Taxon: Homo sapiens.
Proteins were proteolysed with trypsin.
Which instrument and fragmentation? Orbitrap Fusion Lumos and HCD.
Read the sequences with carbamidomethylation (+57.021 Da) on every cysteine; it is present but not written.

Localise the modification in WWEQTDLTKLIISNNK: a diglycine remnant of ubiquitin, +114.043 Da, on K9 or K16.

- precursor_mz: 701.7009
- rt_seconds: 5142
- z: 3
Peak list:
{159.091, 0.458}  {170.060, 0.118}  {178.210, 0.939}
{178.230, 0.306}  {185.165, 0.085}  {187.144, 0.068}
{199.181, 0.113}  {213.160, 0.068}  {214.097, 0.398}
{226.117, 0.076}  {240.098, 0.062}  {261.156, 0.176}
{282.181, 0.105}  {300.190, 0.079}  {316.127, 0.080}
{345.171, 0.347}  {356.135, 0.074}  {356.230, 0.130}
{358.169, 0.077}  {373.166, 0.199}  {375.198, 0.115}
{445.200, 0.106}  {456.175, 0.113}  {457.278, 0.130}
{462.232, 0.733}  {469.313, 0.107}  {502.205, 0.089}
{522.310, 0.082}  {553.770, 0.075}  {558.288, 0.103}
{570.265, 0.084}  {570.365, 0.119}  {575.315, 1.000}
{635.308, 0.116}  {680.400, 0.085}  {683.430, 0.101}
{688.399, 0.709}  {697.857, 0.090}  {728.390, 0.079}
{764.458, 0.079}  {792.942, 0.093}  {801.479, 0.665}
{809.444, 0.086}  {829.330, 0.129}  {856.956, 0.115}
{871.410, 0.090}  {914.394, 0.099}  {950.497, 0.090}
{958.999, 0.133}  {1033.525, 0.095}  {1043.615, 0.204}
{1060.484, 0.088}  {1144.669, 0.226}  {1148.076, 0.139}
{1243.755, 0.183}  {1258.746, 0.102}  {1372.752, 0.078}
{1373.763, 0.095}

The site turns out to be K9: WWEQTDLTK(+114.04)LIISNNK. The fragment evidence, y4 at 462.232, y5 at 575.315 and y6 at 688.399, agrees with K9 but not with K16.

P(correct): 99%
Ion assignments: imm. W = 159.09 | y2 = 261.16 | int(WE) = 316.13 | a2 = 345.17 | int(K(+114.04)L) = 356.23 | y3-NH3 = 358.17 | b2 = 373.17 | y3 = 375.20 | y4-NH3 = 445.20 | int(LTK(+114.04)) = 457.28 | y4 = 462.23 | int(K(+114.04)LI) = 469.31 | b3 = 502.21 | y8++ = 522.31 | y5-NH3 = 558.29 | int(LTK(+114.04)L) = 570.37 | y5 = 575.32 | y6 = 688.40 | y13-NH3++ = 792.94 | y7 = 801.48 | b6-NH3 = 829.33 | y14-H2O++ = 856.96 | y15-NH3++ = 950.50 | y15++ = 959.00 | y8 = 1043.62 | b8 = 1060.48 | y9 = 1144.67 | y11 = 1372.75 | y11 M+1 = 1373.76